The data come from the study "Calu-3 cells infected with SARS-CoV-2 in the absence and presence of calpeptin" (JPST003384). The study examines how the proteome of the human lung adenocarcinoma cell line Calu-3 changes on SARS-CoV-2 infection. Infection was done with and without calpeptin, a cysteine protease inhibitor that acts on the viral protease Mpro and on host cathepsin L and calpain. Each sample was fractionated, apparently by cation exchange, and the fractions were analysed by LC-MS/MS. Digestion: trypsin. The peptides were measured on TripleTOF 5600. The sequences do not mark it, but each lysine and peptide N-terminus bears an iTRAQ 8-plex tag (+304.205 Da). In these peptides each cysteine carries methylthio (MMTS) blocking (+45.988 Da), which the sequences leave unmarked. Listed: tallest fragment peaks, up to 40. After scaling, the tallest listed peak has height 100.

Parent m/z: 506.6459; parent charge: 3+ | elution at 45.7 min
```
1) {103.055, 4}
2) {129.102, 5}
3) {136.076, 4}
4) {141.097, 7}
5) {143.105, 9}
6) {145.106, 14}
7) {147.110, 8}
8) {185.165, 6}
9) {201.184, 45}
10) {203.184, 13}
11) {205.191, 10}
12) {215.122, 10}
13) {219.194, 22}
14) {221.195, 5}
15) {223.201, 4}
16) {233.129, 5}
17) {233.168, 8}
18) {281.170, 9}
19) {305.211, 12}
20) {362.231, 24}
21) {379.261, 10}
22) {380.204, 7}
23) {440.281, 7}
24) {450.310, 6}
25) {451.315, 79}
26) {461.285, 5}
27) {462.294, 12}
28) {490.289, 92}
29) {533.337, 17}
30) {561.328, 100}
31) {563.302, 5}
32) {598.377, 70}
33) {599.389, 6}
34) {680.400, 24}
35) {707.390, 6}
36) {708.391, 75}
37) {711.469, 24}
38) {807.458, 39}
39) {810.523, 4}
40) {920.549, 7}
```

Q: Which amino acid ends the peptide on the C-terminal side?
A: Lysine (K)

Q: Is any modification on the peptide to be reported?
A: Nope.

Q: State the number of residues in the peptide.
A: 8 residues in total.

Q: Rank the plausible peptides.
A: GQAFVIFK
How sure: 0.99

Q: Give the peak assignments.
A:
* 305.211 = intact tag
* 362.231 = b1
* 451.315 = y1
* 462.294 = a2
* 490.289 = b2
* 533.337 = a3
* 561.328 = b3
* 598.377 = y2
* 680.400 = a4
* 708.391 = b4
* 711.469 = y3
* 807.458 = b5
* 810.523 = y4
* 920.549 = b6

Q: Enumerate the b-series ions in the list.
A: b1, b2, b3, b4, b5 and b6.

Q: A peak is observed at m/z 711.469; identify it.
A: m/z 711.469 is due to y3, that is, the last 3 residues (IFK), charge 1+.

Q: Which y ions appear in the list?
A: y1, y2, y3 and y4.